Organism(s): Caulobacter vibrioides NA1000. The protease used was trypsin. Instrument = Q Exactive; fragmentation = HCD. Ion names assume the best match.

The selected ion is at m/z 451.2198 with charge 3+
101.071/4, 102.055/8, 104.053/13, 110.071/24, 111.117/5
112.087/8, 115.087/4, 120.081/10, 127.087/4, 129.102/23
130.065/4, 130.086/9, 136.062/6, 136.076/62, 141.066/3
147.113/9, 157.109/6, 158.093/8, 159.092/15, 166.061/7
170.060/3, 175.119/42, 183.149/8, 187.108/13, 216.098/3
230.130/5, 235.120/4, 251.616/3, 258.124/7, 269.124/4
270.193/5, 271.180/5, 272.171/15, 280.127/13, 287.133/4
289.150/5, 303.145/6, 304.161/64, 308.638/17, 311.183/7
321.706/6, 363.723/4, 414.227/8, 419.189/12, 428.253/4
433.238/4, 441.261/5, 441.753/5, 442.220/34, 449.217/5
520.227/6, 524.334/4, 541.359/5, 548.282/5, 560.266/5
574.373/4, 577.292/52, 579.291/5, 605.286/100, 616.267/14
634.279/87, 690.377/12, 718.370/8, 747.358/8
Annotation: b5 = 605.286, y6 = 634.279, y2 = 304.161, immonium Y = 136.076, a5 = 577.292, y1 = 175.119, b4 = 442.220, y6-H2O(2+) = 308.638, y6-H2O = 616.267, immonium M = 104.053, y5-H2O(2+) = 280.127, a6 = 690.377, y3 = 419.189, a4 = 414.227, y7 = 747.358, immonium R-NH3 = 112.087, b6 = 718.370, immonium E = 102.055, y1-NH3 = 158.093, b3 = 311.183, y1-H2O = 157.109, b5(2+) = 303.145, y2-NH3 = 287.133, y4-H2O(2+) = 251.616, internal-GGT = 216.098
Sequence: RPGMYIGGTDER - 99%
Mods: none
Calculated monoisotopic mass: 1350.6350 Da
Bonds covered: 7 of 11
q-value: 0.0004
Protein match: DNA topoisomerase 4 subunit B (parE, O54479)
Protein's organism: Caulobacter vibrioides
Neutral mass: 1350.638 Da